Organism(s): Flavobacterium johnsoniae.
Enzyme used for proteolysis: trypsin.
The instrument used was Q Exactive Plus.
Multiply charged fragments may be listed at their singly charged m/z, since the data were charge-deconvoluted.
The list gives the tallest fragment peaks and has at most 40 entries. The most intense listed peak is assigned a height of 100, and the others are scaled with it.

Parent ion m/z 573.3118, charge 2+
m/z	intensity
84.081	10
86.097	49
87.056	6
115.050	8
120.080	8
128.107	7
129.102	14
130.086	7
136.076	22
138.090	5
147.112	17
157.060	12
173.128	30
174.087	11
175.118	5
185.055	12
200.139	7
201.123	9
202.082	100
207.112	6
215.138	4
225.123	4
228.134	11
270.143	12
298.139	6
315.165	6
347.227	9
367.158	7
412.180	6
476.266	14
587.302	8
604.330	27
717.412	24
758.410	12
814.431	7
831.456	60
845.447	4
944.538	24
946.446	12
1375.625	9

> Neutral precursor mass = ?
Taking the proton mass 1.00728 off the m/z and then multiplying by 2 gives 1144.609 Da.

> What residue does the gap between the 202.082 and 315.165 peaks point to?
Gap: 113.083 | Match: leucine or isoleucine (L/I) | Residue mass: 113.084

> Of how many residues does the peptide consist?
It has 10 residues.

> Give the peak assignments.
147.112 y(1) | 347.227 y(3) | 476.266 y(4) | 604.330 y(5) | 717.412 y(6) | 831.456 y(7) | 944.538 y(8) | 202.082 b(2) | 315.165 b(3) | 129.102 y(1)-H2O | 130.086 y(1)-NH3 | 587.302 y(5)-NH3 | 814.431 y(7)-NH3 | 185.055 b(2)-NH3 | 298.139 b(3)-NH3 | 412.180 b(4)-NH3 | 174.087 a(2) | 173.128 internal SI-CO | 200.139 internal NI-CO | 201.123 internal SI | 228.134 internal NI | 84.081 K-NH3 immonium | 86.097 L/I immonium | 87.056 N immonium

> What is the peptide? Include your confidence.
SNINIQESIK, probability 99%

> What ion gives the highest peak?
The peak at m/z 202.082 is b(2): the first 2 residues (SN), charge 1+.

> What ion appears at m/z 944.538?
The ion y(8) accounts for m/z 944.538: the last 8 residues (INIQESIK), charge 1+.

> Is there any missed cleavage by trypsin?
None were missed.